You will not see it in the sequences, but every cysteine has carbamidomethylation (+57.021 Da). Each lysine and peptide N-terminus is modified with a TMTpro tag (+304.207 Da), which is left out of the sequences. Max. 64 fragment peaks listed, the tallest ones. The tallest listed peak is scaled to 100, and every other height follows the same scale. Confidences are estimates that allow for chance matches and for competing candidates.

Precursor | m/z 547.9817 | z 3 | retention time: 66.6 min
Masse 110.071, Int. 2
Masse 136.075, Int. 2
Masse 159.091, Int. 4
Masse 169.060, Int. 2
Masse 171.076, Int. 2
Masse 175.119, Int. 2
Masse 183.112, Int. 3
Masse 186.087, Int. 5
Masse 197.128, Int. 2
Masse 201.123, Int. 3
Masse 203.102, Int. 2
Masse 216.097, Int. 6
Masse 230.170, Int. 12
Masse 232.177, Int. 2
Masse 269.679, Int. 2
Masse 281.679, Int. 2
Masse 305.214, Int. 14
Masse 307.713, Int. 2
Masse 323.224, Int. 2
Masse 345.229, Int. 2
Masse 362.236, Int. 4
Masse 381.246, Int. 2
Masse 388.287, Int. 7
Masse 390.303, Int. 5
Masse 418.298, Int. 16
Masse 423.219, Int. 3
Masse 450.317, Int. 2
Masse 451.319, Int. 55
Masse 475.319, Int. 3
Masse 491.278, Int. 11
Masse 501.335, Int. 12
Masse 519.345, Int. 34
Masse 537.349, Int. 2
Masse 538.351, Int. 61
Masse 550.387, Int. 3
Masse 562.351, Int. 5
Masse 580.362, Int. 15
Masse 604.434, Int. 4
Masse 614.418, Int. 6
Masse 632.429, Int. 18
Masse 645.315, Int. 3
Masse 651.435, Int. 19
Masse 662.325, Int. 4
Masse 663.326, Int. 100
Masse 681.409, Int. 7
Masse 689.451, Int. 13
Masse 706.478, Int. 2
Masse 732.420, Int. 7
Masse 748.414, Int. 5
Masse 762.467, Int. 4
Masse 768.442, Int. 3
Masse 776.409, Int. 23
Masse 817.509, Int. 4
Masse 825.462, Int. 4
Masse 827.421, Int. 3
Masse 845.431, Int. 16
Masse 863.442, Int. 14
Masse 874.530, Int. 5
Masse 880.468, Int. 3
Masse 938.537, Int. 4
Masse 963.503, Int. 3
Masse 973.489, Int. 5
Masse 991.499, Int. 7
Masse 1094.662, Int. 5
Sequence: GEGDLSQLSK - 99%
Molecular formula: C58[13C]14H122N14[15N]4O24; Error: +0.1 ppm; Explained intensity: 60%; Bonds covered: 8 of 9; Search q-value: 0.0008; Protein: Spliceosome-associated protein CWC15 homolog (Cwc15, Q9JHS9); Order not fixed by the main ion series: G3-D4
Fragment annotation:
451.32,y1
538.35,y2
269.68,y2++
651.44,y3
362.24,b1
491.28,b2
663.33,b4
776.41,b5
863.44,b6
991.50,b7
762.47,y4-NH3
381.25,y4-H2O++
645.32,b4-H2O
845.43,b6-H2O
973.49,b7-H2O
748.41,a5
963.50,a7
183.11,LS-H2O internal
201.12,LS internal
216.10,SQ internal
305.21,intact tag
Likely interfering peptide: ITIGQGSTEK (3+, m/z 547.99): b2 519.35, y2 580.36, b3 632.43, y3 681.41, b4 689.45, y4 768.44, b5 817.51, y5 825.46, b6 874.53

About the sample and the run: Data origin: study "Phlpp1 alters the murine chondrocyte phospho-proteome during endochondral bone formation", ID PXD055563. Species sampled: Mus musculus. Sample details: material: chondrocytes; extract: total protein (unenriched); fraction: 12. Cleavage enzyme: trypsin. Measured on Orbitrap Fusion Lumos.